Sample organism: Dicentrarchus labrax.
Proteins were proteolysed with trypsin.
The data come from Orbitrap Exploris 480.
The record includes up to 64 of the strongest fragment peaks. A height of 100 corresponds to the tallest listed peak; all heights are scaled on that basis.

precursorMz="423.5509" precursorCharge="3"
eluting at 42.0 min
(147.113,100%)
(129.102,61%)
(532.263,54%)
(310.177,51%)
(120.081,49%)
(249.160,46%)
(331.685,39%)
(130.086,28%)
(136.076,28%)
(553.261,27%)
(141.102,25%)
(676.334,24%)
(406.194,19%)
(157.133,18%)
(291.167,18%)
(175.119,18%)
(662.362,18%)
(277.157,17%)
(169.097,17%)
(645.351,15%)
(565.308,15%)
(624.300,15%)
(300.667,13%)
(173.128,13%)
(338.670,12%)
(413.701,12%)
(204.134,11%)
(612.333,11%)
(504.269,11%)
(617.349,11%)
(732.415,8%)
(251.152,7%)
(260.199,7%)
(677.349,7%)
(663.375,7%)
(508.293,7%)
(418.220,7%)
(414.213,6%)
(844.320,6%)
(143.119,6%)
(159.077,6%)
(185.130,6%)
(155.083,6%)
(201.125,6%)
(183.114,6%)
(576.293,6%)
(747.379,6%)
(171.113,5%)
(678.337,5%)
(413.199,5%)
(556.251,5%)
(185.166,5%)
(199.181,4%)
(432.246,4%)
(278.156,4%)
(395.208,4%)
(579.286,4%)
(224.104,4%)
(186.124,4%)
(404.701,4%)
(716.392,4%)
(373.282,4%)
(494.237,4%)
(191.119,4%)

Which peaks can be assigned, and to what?
y1 +K at 147.113 | y2 +G at 204.134 | y3 +S at 291.167 | y4 +D at 406.194 | y5 +F at 553.261 | y6 +A at 624.300 | b4 at 418.220 | b5 +N at 532.263 | b6 +I at 645.351 | b7 +A at 716.392 | y1-H2O at 129.102 | y1-NH3 at 130.086 | y2-H2O at 186.124 | a5 at 504.269 | a6 at 617.349 | Imm-F at 120.081

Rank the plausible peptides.
RGFGNIAFDSGK 99%

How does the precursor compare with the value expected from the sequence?
Compared with the calculated m/z (423.5509), the error amounts to -0.1 ppm.

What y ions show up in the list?
y1, y2, y3, y4, y5 and y6.

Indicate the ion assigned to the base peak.
The peak at m/z 147.113 belongs to y1, i.e. the last residue (K), charge 1+.

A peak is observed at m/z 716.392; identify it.
At m/z 716.392 the ion is b7, which denotes the first 7 residues (RGFGNIA), charge 1+.